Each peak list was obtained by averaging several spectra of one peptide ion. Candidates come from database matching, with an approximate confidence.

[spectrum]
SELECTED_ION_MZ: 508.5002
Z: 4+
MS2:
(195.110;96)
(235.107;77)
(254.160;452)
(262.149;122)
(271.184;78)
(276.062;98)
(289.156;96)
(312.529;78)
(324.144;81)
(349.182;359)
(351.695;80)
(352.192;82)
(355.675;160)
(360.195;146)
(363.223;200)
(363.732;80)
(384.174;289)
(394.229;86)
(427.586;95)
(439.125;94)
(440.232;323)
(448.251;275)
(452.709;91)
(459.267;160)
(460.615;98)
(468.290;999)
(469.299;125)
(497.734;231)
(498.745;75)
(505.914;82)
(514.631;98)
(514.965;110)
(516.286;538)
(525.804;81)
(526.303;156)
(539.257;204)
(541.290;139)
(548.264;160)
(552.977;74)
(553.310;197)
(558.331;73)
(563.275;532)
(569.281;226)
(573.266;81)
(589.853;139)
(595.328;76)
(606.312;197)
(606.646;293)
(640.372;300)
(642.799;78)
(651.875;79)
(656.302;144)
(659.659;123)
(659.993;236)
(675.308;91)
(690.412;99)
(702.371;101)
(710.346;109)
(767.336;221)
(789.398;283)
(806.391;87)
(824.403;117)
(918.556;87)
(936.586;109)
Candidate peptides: {"GRHETADINTFSWGVANR": 0.99}
Modified residues: none; Chemical formula: C87H131N29O28; Calculated monoisotopic mass: 2029.9718 Da; Bonds covered: 10 of 17; Order taken from the database: G1-R2, H3-D7, I8-N9, N17-R18
Interpreted peaks: 289.156: y2 | 351.695: y6^2 | 360.195: y3 | 384.174: b7^2 | 459.267: y4 | 497.734: b9^2 | 505.914: b13^3 | 516.286: y5 | 539.257: b10-H2O^2 | 548.264: b10^2 | 563.275: b5-H2O | 606.646: y16^3 | 656.302: b12-H2O^2 | 702.371: y6 | 767.336: b7 | 789.398: y7

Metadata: Sample origin: Zea mays. For these spectra the fragmentation method was CID.